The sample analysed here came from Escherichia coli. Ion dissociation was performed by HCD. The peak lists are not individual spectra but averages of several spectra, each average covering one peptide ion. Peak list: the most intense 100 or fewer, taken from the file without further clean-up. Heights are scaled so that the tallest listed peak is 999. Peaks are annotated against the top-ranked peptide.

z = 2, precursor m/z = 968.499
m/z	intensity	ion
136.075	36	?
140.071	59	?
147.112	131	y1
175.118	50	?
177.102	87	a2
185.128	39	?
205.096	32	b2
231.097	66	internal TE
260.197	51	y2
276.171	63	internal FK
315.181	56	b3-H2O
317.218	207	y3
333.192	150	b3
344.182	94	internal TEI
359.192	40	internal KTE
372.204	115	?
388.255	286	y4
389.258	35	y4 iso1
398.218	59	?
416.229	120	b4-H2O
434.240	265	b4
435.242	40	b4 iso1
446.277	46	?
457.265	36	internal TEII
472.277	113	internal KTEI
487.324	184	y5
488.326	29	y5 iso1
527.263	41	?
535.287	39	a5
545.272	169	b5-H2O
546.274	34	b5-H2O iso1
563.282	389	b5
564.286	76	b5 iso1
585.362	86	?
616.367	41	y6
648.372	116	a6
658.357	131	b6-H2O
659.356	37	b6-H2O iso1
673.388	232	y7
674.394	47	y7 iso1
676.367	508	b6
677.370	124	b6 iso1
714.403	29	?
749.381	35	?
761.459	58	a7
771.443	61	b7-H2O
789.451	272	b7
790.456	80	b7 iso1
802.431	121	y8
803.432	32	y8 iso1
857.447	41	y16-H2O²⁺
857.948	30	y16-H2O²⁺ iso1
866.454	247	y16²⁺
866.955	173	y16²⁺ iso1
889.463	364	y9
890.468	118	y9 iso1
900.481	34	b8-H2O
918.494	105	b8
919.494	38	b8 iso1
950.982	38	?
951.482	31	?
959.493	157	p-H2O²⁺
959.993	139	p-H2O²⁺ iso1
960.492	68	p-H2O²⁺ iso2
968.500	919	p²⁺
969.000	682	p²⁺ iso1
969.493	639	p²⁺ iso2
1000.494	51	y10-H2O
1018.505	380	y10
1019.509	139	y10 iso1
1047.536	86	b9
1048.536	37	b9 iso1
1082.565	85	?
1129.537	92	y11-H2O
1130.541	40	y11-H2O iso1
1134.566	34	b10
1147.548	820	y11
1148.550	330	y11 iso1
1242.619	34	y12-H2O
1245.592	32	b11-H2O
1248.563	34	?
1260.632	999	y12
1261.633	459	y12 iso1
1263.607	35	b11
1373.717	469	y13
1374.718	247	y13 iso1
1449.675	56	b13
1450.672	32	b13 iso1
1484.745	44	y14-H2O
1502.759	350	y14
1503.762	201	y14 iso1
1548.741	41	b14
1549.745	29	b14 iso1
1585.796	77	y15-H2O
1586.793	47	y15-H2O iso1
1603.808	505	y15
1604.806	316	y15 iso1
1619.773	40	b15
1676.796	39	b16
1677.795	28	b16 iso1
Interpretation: GFKTEIIEESEGEVAGIK
Confidence in the match: 99%
Modified residues: none | Molecular formula: C85H138N20O31 | Theoretical neutral mass: 1934.9837 Da | Cleavages seen: 16 of 17 | From protein: Peptide chain release factor RF2 (prfB, P07012) | Residues: 160-177 | Organism: Escherichia coli | Residues the ladder does not order: G1-F2